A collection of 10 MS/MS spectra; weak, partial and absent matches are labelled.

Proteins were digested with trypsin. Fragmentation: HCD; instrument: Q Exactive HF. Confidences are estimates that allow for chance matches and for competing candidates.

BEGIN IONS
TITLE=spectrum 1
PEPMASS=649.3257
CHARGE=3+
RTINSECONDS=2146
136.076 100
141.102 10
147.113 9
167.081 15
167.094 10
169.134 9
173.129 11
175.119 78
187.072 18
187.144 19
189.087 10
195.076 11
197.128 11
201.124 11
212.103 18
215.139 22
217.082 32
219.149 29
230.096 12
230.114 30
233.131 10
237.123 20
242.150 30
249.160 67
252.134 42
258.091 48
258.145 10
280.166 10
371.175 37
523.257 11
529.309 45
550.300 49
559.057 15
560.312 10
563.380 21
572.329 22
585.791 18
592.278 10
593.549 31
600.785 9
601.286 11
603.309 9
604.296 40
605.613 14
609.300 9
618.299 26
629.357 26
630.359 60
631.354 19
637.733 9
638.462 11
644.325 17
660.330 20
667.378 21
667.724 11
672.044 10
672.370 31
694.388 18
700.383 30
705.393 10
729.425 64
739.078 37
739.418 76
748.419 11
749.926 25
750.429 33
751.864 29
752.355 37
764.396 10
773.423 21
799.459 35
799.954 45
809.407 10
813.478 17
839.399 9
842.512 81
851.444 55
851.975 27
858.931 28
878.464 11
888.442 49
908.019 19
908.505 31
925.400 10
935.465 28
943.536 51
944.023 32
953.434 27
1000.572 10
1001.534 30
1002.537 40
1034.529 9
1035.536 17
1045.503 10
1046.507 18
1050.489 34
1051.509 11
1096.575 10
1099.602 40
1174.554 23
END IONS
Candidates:
1) TQTLSQLEH(cam)SEAFIER (0.35)
2) another sequence or form (0.65)
What each peak is:
y1: 175.119
b2-H2O: 212.103
b2: 230.114
y8++: 523.257
y10++: 644.325
y12++: 751.864
y6: 764.396
y14++: 858.931
y8: 1045.503
y9: 1174.554

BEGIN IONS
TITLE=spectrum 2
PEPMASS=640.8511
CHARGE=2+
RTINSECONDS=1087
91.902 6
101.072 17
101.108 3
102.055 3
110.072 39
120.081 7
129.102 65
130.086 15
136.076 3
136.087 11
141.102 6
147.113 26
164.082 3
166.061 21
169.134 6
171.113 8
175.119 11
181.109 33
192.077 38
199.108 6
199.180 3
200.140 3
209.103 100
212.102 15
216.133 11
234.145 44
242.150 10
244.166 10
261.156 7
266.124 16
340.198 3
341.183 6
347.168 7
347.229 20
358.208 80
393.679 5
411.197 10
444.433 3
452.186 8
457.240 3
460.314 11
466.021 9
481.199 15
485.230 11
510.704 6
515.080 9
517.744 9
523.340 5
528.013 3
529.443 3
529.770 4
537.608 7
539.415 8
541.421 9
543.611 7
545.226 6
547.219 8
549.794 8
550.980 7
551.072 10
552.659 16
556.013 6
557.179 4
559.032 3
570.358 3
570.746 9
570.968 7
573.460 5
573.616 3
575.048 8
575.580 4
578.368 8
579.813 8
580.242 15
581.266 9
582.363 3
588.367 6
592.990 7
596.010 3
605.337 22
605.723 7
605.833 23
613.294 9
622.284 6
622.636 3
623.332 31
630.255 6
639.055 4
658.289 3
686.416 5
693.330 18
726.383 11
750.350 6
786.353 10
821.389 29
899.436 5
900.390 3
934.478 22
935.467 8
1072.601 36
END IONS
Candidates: unknown

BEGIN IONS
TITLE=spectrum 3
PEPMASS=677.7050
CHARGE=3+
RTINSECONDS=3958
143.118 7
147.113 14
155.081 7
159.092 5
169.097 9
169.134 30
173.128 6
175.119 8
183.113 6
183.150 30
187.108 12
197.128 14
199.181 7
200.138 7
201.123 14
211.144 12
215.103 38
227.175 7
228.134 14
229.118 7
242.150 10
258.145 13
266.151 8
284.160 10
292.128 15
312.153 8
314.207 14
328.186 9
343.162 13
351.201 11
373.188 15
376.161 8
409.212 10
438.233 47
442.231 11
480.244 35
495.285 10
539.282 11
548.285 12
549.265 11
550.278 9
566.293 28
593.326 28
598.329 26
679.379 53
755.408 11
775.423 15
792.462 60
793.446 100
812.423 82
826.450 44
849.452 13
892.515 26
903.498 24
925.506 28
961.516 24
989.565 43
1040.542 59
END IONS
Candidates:
1) VDVRDVAGIDPVSLIAFDK selected as M+2 (0.99)
Order taken from the database: V1-D2, V3-A7, S13-L14, F17-D18
What each peak is:
y1: 147.113
int(PV-CO): 169.134
int(SL-CO): 173.128
int(SL-H2O): 183.113
a2: 187.108
int(PV): 197.128
int(LI-CO): 199.181
int(SL): 201.123
b2: 215.103
int(LI): 227.175
int(VAG): 228.134
int(ID): 229.118
int(AGI): 242.150
int(PVS-H2O): 266.151
int(PVS): 284.160
int(DPV): 312.153
int(SLI): 314.207
int(DVAG): 343.162
y3: 409.212
y4: 480.244
y9++: 495.285
y5: 593.326
b7: 755.408
b15++: 775.423
y7: 793.446
b8: 812.423
y16-H2O++: 849.452
y8: 892.515
b9: 925.506
y9: 989.565
b10: 1040.542

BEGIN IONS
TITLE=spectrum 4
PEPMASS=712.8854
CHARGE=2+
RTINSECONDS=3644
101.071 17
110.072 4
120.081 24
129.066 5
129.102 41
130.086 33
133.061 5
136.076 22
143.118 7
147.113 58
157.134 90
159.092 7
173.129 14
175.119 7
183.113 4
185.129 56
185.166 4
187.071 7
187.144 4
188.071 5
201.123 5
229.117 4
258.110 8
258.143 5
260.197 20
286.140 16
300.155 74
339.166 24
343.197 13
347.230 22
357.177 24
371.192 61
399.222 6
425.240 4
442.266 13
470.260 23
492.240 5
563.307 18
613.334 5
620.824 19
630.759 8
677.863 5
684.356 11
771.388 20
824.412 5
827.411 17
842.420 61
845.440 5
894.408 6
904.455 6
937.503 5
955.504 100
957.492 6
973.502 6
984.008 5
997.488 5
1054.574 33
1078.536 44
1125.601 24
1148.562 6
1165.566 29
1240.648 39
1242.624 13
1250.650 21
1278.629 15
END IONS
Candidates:
1) ALDAVIASVTDSLK, carrying a sodium ion in place of a proton (+21.982 Da) at an undetermined site (0.90)
What each peak is:
y1-H2O: 129.102
y1-NH3: 130.086
y1: 147.113
a2: 157.134
int(VT-CO): 173.129
int(VT-H2O): 183.113
b2: 185.129
int(DA): 187.071
int(VT): 201.123
int(LD): 229.117
int(ASV): 258.143
y2: 260.197
int(DAV): 286.140
b3: 300.155
a4: 343.197
y3: 347.230
b4: 371.192
int(LDAV): 399.222
a5: 442.266
b5: 470.260
y11++: 563.307
y12++: 620.824
y6: 684.356
y7: 771.388
y8-H2O: 824.412
y8: 842.420
y9-H2O: 937.503
y9: 955.504
y10: 1054.574
b11: 1078.536
y11: 1125.601
b12: 1165.566
y12: 1240.648

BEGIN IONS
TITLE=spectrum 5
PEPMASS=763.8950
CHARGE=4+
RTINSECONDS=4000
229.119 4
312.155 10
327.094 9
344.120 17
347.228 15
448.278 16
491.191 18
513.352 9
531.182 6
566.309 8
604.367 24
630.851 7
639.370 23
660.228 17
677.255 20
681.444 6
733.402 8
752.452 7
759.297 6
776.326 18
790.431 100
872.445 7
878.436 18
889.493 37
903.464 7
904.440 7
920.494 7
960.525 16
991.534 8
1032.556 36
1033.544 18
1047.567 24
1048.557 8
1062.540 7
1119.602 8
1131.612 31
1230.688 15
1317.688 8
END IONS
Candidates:
1) (cam)-NGDFGEVPGITLGHEGVGVVTAVGEGVTSLK (0.25)
2) NGD(cam)FGEVPGITLGHEGVGVVTAVGEGVTSLK (0.10)
3) another sequence or form (0.65)
What each peak is (first sequence):
int(EV): 229.119
b3-NH3: 327.094
b3: 344.120
y3: 347.228
y4: 448.278
b4: 491.191
b5-NH3: 531.182
y6: 604.367
b6-NH3: 660.228
b6: 677.255
y7: 733.402
b7-NH3: 759.297
b7: 776.326
y8: 790.431
y9: 889.493
y10: 960.525

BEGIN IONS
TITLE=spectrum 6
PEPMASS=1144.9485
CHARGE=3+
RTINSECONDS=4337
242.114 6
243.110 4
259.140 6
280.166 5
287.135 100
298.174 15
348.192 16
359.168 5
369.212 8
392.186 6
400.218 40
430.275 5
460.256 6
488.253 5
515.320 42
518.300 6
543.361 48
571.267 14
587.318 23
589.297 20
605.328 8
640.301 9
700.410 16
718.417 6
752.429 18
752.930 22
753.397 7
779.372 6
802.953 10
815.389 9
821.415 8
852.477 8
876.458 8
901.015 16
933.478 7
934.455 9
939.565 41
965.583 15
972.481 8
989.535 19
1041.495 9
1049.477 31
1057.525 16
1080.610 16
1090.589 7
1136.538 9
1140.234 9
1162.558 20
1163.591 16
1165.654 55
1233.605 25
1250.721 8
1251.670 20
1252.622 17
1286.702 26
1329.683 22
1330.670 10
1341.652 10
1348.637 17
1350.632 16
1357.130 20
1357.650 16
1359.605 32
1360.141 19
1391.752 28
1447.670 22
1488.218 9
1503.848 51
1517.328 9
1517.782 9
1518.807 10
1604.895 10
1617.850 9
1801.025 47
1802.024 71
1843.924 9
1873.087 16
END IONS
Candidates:
1) (cam)-TQLPSGSELSLYDIAPVTPGVAVDLSHIPTAVK (0.35)
2) another sequence or form (0.65)
What each peak is:
int(PSG): 242.114
a2: 259.140
int(LPS-H2O): 280.166
b2: 287.135
int(LPS): 298.174
int(APVT): 369.212
b3: 400.218
y5: 515.320
y15++: 752.429
y15++ M+1: 752.930
y16++: 802.953
y8: 852.477
y18++: 901.015
y9: 965.583
b10: 1057.525
y10: 1080.610
y12: 1250.721
y15: 1503.848
y30++: 1517.328
y16: 1604.895
y18: 1801.025
y18 M+1: 1802.024

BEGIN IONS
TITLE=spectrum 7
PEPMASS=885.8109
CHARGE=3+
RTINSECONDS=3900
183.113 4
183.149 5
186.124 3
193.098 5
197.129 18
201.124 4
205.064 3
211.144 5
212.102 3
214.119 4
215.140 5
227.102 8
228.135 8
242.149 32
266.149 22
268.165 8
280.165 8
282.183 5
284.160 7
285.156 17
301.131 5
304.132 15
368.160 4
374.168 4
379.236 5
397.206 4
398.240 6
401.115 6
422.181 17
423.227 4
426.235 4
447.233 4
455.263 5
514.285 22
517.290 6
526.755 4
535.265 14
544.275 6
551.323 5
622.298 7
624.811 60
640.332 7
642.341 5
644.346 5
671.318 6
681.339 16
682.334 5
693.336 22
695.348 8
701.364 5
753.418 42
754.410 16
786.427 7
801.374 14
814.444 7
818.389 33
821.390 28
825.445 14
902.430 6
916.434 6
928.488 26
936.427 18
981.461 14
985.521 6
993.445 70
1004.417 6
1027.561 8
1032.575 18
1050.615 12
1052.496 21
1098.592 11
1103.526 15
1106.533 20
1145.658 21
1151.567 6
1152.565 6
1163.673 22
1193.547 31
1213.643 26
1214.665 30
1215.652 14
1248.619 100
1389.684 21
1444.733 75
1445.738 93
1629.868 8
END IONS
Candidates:
1) IQVGM(ox)VGINVALPVPVAYHSFGGWK (0.99)
Order taken from the database: I1-Q2, V3-G4, M5-V6, P13-V14, S20-F21, G22-K25
What each peak is:
b2: 242.149
int(PVA): 268.165
int(ALP): 282.183
int(QVG): 285.156
int(GGW): 301.131
int(VGM(ox)): 304.132
b4: 398.240
y4: 447.233
y9++: 526.755
y11++: 624.811
b6: 644.346
y6: 681.339
b7: 701.364
y7-NH3: 801.374
b8: 814.444
y7: 818.389
b9: 928.488
y8: 981.461
b10: 1027.561
y9: 1052.496
b11: 1098.592
y10: 1151.567
y10 M+1: 1152.565
y11: 1248.619
y13: 1444.733
y13 M+1: 1445.738

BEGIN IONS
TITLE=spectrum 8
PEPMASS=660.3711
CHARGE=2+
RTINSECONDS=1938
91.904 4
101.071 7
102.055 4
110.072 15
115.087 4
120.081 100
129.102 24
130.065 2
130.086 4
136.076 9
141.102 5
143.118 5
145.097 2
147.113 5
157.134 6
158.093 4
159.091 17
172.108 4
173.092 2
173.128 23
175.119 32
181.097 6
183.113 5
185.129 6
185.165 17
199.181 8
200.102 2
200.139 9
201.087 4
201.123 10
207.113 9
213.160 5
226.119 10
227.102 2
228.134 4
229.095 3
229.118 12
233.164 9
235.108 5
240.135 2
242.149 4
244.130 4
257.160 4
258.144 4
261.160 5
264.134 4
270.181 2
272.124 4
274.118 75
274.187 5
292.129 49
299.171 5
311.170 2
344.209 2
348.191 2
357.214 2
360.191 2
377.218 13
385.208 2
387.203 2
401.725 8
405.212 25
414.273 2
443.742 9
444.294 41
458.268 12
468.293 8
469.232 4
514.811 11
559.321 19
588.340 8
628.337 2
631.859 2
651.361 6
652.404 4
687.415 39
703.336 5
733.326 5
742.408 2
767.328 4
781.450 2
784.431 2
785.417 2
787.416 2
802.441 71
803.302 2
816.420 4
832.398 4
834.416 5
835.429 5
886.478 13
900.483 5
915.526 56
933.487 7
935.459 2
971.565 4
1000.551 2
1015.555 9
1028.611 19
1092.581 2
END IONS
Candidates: unidentified

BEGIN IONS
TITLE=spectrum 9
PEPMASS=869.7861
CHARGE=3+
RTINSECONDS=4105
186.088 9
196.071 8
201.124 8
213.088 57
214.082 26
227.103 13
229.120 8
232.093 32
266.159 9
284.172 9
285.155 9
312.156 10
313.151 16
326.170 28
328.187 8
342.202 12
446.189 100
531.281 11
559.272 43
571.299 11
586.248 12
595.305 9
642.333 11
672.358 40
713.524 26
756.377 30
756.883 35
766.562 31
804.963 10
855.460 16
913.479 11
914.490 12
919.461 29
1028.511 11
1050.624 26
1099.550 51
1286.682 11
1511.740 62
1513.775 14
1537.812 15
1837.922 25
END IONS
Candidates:
1) (cam)-SSVDILVPDLPESVADATVATWHK (0.40)
2) another sequence or form (0.60)
What each peak is:
int(TV): 201.124
int(PD): 213.088
b2-H2O: 214.082
int(PE): 227.103
int(DI): 229.120
b2: 232.093
y2-H2O: 266.159
y2: 284.172
int(VPD): 312.156
b3-H2O: 313.151
int(PDL): 326.170
int(VDI): 328.187
int(DIL): 342.202
b4: 446.189
b5: 559.272
y4: 571.299
y5: 642.333
b6: 672.358
y14++: 756.377
y14++ M+1: 756.883
y8: 913.479
y8 M+1: 914.490
y9: 1028.511
y10: 1099.550
y14: 1511.740

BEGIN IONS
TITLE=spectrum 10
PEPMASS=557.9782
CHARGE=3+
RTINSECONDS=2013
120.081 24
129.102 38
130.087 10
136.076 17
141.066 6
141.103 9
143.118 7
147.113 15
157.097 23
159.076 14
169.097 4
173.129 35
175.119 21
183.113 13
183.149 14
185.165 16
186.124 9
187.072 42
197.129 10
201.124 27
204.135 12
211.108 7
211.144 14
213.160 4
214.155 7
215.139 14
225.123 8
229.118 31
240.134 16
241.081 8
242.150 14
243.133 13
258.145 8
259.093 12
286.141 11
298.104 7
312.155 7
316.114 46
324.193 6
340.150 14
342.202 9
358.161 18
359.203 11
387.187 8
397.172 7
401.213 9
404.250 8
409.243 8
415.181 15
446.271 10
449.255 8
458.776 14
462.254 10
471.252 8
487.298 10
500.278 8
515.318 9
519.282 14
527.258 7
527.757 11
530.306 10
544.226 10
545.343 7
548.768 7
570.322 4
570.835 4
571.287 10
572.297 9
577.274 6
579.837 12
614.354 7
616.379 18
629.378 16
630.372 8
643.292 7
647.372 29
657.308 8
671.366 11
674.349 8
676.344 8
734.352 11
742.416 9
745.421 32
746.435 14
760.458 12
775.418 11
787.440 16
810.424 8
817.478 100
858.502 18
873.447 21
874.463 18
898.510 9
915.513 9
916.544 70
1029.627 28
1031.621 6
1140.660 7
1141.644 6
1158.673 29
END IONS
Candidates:
1) VGEEVEIVGIK(cam)DTVK (0.45)
2) VGEEVEIVGIKD(cam)TVK (0.20)
3) another sequence or form (0.35)
What each peak is (first sequence):
a2: 129.102
y1-NH3: 130.087
y1: 147.113
b2: 157.097
a3: 258.145
b3: 286.141
int(GEE-H2O): 298.104
int(GEE): 316.114
y5++: 324.193
int(EEV-H2O): 340.150
int(VEI): 342.202
int(EEV): 358.161
a4: 387.187
b4-H2O: 397.172
y7++: 409.243
b4: 415.181
y8++: 458.776
y4: 462.254
int(GIK(cam)D): 471.252
y9++: 515.318
y10-H2O++: 570.835
y10++: 579.837
y11++: 629.378
b6: 643.292
y5: 647.372
y6: 760.458
y7: 817.478
y8: 916.544
y9: 1029.627
y10-H2O: 1140.660
y10-NH3: 1141.644
y10: 1158.673